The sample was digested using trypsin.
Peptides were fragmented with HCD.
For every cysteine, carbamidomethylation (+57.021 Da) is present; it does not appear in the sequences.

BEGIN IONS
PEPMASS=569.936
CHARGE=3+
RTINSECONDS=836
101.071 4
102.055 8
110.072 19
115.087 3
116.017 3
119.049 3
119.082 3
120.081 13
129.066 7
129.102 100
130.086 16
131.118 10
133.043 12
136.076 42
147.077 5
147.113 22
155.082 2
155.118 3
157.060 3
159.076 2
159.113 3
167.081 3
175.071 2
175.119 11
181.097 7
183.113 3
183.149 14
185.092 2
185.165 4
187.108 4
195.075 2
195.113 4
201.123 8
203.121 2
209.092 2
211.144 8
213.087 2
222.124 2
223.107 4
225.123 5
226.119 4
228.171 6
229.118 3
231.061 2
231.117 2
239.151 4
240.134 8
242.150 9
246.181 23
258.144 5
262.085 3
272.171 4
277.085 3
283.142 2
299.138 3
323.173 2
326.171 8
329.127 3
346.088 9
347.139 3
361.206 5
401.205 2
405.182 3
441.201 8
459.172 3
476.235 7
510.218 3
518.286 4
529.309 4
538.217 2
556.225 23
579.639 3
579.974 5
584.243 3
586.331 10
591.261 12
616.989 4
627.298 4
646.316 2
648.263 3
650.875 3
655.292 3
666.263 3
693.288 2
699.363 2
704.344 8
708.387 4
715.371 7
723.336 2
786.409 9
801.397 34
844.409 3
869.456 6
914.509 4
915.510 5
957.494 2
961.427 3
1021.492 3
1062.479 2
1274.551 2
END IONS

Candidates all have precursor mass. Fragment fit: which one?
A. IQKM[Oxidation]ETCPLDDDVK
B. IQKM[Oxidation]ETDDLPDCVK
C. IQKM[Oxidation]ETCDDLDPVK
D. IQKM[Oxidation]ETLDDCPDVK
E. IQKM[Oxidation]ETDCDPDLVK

A, peptide IQKM[Oxidation]ETCPLDDDVK.

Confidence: 0.99
Peak annotations: 129.102: y1-18; 801.397: y7; 556.225: PLDDD internal; 246.181: y2; 147.113: y1; 130.086: y1-17; 133.043: immonium C(cam); 591.261: y5; 242.150: b2; 346.088: DDD internal; 704.344: y6; 326.171: PLD internal; 102.055: immonium E; 441.201: PLDD internal; 476.235: y4; 228.171: y2-18; 225.123: b2-17; 361.206: y3; 101.071: immonium Q; 655.292: PLDDDV internal; 459.172: LDDD internal; 961.427: y8; 405.182: KM[Oxidation]E internal; 401.205: y7^2; 646.316: b5; 1062.479: y9; 1274.551: y11-64